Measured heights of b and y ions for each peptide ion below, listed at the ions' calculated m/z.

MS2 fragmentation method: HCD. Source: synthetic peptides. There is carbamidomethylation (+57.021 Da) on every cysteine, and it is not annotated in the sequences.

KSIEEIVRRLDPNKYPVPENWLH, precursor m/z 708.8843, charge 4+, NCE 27
156.08 (91.9) y1
269.16 (10.6) y2
398.19 (26.8) y6^2+
447.26 (5.1) b11^3+
496.25 (6.8) y8^2+
560.32 (13.0) b14^3+
569.28 (5.0) y4
577.79 (7.7) y9^2+
614.68 (48.6) b15^3+
641.83 (3.2) y10^2+
647.03 (16.4) b16^3+
670.39 (65.4) b11^2+
680.05 (100.0) b17^3+
747.38 (12.2) y12^2+
775.94 (30.5) b13^2+
795.38 (80.2) y6
839.98 (23.3) b14^2+
855.46 (11.1) b21^3+
893.15 (14.6) b22^3+
902.15 (5.3) y22^3+
921.52 (37.8) b15^2+
991.50 (21.9) y8
1019.58 (12.8) b17^2+

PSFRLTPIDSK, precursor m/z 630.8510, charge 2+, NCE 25
147.11 (13.8) y1
185.09 (1.6) b2
234.14 (100.0) y2
349.17 (14.3) y3
351.70 (0.8) b6^2+
400.23 (1.5) b7^2+
456.77 (1.1) b8^2+
488.26 (2.2) b4
514.28 (10.6) b9^2+
538.81 (2.2) y9^2+
557.80 (5.5) b10^2+
559.31 (18.0) y5
582.32 (1.8) y10^2+
601.35 (1.2) b5
660.36 (2.1) y6
702.39 (19.5) b6
773.44 (1.8) y7
912.53 (14.3) b8
929.54 (0.9) y8
1027.56 (88.3) b9
1114.59 (9.1) b10
1163.64 (1.0) y10

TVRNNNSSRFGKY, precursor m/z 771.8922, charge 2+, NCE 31
201.12 (7.4) b2
310.18 (6.4) y2
357.22 (12.7) b3
367.20 (4.4) y3
471.27 (2.8) b4
514.27 (5.1) y4
515.26 (17.0) b9^2+
536.76 (1.7) y9^2+
585.31 (1.9) b5
617.31 (3.2) b11^2+
671.83 (5.6) y11^2+
681.36 (100.0) b12^2+
699.35 (4.6) b6
721.37 (2.8) y12^2+
757.40 (9.1) y6
786.39 (3.9) b7
844.43 (2.6) y7
873.42 (2.4) b8
958.47 (3.9) y8
1072.52 (5.4) y9
1186.56 (12.0) y10

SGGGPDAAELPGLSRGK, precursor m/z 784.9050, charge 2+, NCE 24
147.11 (0.8) y1
202.08 (0.4) b3
204.13 (1.9) y2
259.10 (3.5) b4
356.16 (0.9) b5
360.24 (2.3) y3
447.27 (9.6) y4
471.18 (11.8) b6
514.30 (0.5) y10^2+
542.22 (9.7) b7
549.82 (2.3) y11^2+
560.35 (1.2) y5
613.26 (8.6) b8
617.37 (4.6) y6
655.86 (23.4) y13^2+
683.34 (0.9) b15^2+
684.37 (11.8) y14^2+
711.85 (1.2) b16^2+
712.88 (18.9) y15^2+
714.43 (100.0) y7
741.39 (5.1) y16^2+
742.30 (15.7) b9
827.51 (26.8) y8
855.38 (23.6) b10
952.44 (1.2) b11
956.55 (22.3) y9
1027.59 (26.4) y10
1098.63 (15.5) y11
1122.54 (2.9) b13
1209.57 (0.7) b14
1213.65 (2.2) y12
1310.71 (2.4) y13
1365.68 (1.3) b15
1422.70 (0.4) b16

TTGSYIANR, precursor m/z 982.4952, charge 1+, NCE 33
175.12 (100.0) y1
203.10 (8.0) b2
289.16 (18.0) y2
347.16 (21.4) b4
360.20 (24.5) y3
473.28 (17.5) y4
510.22 (40.7) b5
623.30 (27.6) b6
636.35 (11.3) y5
723.38 (7.5) y6
780.40 (11.3) y7
808.38 (7.3) b8
881.45 (10.5) y8

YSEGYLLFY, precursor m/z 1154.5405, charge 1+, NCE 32
182.08 (8.3) y1
251.10 (35.7) b2
329.15 (55.7) y2
380.15 (16.0) b3
437.17 (100.0) b4
442.23 (2.4) y3
600.23 (23.0) b5
713.31 (18.1) b6
826.40 (4.5) b7
973.47 (0.7) b8

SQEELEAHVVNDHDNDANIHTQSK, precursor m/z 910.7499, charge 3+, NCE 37
147.11 (7.5) y1
216.10 (100.0) b2
234.14 (22.7) y2
345.14 (30.6) b3
362.20 (14.3) y3
463.25 (48.3) y4
474.18 (18.0) b4
587.27 (3.9) b5
600.31 (36.9) y5
690.32 (5.5) y12^2+
713.39 (4.9) y6
787.35 (3.3) b7
804.85 (3.6) y14^2+
827.44 (5.4) y7
854.39 (4.5) y15^2+
898.47 (12.3) y8
903.92 (5.9) y16^2+
916.89 (4.8) b16^2+
924.41 (7.6) b8
972.45 (4.7) y17^2+
1007.97 (3.8) y18^2+
1009.43 (6.8) b18^2+
1013.50 (4.0) y9
1023.47 (6.8) b9
1072.49 (4.0) y19^2+
1122.54 (3.2) b10
1127.54 (11.3) y10
1242.57 (9.2) y11
1351.61 (5.0) b12
1379.63 (6.1) y12
1608.70 (3.4) y14
1707.77 (4.7) y15

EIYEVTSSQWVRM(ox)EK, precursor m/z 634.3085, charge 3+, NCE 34
147.11 (19.2) y1
212.10 (1.2) y3^2+
243.13 (24.1) b2
276.16 (3.8) y2
406.20 (4.3) b3
423.19 (5.8) y3
432.72 (1.5) y6^2+
496.75 (5.3) y7^2+
535.24 (3.1) b4
540.27 (17.3) y8^2+
579.29 (18.8) y4
583.78 (28.9) y9^2+
634.31 (100.0) b5
634.31 (100.0) y10^2+
678.36 (14.6) y5
683.84 (58.5) y11^2+
739.87 (13.4) b12^2+
748.36 (27.3) y12^2+
822.39 (1.7) b7
829.90 (25.1) y13^2+
864.44 (17.4) y6
992.50 (7.8) y7
1079.53 (9.2) y8
1166.56 (12.4) y9
1267.61 (10.7) y10
1366.68 (3.4) y11

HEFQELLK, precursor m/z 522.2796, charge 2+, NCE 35
147.11 (100.0) y1
260.20 (36.2) y2
267.11 (61.1) b2
336.14 (5.0) b5^2+
373.28 (11.8) y3
414.18 (10.7) b3
502.32 (8.0) y4
542.24 (23.0) b4
671.28 (72.2) b5
777.45 (45.6) y6
784.36 (42.6) b6
897.45 (8.9) b7
906.49 (36.3) y7